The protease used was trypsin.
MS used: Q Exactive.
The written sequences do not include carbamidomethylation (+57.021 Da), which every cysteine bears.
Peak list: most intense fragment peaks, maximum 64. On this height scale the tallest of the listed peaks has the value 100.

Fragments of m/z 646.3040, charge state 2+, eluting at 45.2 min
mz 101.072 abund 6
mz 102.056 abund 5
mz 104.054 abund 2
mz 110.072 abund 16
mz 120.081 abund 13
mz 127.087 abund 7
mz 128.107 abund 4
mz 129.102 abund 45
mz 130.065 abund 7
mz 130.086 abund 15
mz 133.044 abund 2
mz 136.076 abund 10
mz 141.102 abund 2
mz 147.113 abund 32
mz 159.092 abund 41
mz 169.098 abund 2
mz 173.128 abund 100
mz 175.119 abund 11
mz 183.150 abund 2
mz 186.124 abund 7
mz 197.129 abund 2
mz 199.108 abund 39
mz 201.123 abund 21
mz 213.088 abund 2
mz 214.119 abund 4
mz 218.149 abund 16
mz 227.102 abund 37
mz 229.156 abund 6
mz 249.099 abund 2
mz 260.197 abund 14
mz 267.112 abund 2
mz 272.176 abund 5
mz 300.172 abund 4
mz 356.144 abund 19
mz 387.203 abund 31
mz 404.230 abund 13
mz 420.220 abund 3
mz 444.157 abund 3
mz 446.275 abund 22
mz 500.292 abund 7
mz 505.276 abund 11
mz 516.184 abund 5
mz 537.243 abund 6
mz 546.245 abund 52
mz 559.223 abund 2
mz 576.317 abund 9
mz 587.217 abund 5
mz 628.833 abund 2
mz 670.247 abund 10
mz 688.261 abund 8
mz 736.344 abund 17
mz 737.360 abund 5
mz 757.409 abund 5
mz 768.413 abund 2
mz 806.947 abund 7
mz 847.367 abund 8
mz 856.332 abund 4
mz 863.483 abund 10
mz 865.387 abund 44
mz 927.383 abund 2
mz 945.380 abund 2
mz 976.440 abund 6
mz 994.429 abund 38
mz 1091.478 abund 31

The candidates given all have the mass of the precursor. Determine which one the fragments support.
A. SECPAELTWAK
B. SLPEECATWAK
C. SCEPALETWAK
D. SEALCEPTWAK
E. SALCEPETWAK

Answer: B, SLPEECATWAK. The b and y ion matches total 4 for A, 11 for B, 4 for C, 4 for D and 4 for E.

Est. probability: 99%
Labelled peaks:
a2: 173.128
y9^2: 546.245
y1-H2O: 129.102
y7: 865.387
Imm-W: 159.092
int(PE-CO): 199.108
y8: 994.429
int(PE): 227.102
y1: 147.113
y9: 1091.478
y3-NH3: 387.203
b2: 201.123
int(PEE): 356.144
y6: 736.344
y2: 218.149
y1-NH3: 130.086
y3: 404.230
y4: 505.276
y5: 576.317
int(PEECAT): 688.261
y9-H2O^2: 537.243
int(PEECA): 587.217
Imm-E: 102.056
Imm-C(cam): 133.044